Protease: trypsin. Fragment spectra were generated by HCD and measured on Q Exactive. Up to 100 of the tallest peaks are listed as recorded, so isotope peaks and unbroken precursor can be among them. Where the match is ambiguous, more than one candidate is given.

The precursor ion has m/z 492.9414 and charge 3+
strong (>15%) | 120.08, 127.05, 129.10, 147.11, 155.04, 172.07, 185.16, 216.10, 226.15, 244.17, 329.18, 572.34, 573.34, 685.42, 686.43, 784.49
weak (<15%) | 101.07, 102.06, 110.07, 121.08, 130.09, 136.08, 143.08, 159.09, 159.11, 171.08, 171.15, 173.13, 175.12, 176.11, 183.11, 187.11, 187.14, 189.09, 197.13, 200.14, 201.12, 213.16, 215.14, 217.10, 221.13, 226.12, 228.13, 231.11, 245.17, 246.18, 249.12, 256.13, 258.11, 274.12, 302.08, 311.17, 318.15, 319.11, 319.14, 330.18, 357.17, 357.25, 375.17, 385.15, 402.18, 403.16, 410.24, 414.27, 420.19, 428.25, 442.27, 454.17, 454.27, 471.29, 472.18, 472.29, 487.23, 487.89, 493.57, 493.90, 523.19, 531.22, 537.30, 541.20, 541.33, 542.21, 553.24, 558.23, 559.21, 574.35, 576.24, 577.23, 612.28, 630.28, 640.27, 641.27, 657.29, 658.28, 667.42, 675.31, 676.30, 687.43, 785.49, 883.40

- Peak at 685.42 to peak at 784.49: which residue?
  That is a gap of 99.07, so it matches valine (V) (residue mass 99.07).

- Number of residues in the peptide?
  14 residues.

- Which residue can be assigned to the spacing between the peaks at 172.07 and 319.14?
  They sit 147.07 apart, and that matches phenylalanine (F) (residue mass 147.07).

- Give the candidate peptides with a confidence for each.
  GNFTSSVVITNLPK 99%

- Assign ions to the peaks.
  y1 147.11, y2 244.17, y3 357.25, y4 471.29, y5 572.34, y6 685.42, y7 784.49, b2 172.07, b3 319.14, b4 420.19, y1-18 129.10, y1-17 130.09, y2-18 226.15, y4-17 454.27, y6-18 667.42, b2-17 155.04, b4-18 402.18, b4-17 403.16, b6-18 576.24, b7-18 675.31, internal SV-28 159.11, internal TS-18 171.08, internal VI-28 185.16, internal SV 187.11, internal IT-28 187.14, internal TS 189.09, internal IT-18 197.13, internal NL-28 200.14, internal VI 213.16, internal IT 215.14, internal TN 216.10, internal FT-28 221.13, internal NL 228.13, internal FT-18 231.11, internal FT 249.12, internal ITN-18 311.17, internal ITN 329.18, internal VITN 428.25, internal ITNL 442.27, imm(F) 120.08, imm(F) isotope 121.08, internal TN isotope 217.10, y2 isotope 245.17, internal ITN isotope 330.18, y4 isotope 472.29, y5 isotope 573.34, y5 2nd isotope 574.35, y6 isotope 686.43, y6 2nd isotope 687.43, y7 isotope 785.49

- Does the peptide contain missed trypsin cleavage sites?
  Missed sites: 0.